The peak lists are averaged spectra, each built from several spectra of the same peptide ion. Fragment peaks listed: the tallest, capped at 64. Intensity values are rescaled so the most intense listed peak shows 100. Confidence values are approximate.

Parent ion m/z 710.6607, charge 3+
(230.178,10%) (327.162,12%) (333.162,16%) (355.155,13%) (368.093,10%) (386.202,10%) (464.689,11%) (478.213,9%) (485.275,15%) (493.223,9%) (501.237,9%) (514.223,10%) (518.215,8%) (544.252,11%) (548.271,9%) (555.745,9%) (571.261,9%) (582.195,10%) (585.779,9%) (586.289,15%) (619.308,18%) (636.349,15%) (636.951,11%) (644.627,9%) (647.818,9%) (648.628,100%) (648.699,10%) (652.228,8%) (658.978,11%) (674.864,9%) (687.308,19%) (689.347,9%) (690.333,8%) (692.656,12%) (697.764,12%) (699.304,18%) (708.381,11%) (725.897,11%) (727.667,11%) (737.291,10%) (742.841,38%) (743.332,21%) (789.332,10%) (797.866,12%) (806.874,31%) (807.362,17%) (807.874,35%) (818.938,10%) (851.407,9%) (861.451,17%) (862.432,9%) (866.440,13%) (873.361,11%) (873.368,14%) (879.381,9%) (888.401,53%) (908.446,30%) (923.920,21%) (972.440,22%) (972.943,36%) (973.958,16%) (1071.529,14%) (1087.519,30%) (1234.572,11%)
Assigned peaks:
- y16+++, 648.628
- y14++, 888.401
- y12++, 742.841
- y16++ iso1, 972.943
- y13++, 806.874
- y8+, 908.446
- y16++, 972.440
- y12++ iso1, 743.332
- y15++, 923.920
- y5-NH3+, 619.308
- y11++, 699.304
- y13++ iso1, 807.362
- y5+, 636.349
- y9+, 1071.529
- b4+, 355.155
- y13-H2O++, 797.866
- a4+, 327.162
- y10+, 1234.572
- y3+, 386.202
- y14-H2O++, 879.381
- b5+, 518.215
- y11-H2O++, 690.333
Rank 1: ADPAYQSYYYSNAHLNPR, probability 0.99
Share of listed intensity explained: 51%; Bond coverage: 11 of 17; Stretches of unproven order: A1-D2, S11-A13, H14-L15, N16-R18

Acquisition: Organism: Zea mays. The experiment used CID for fragmentation.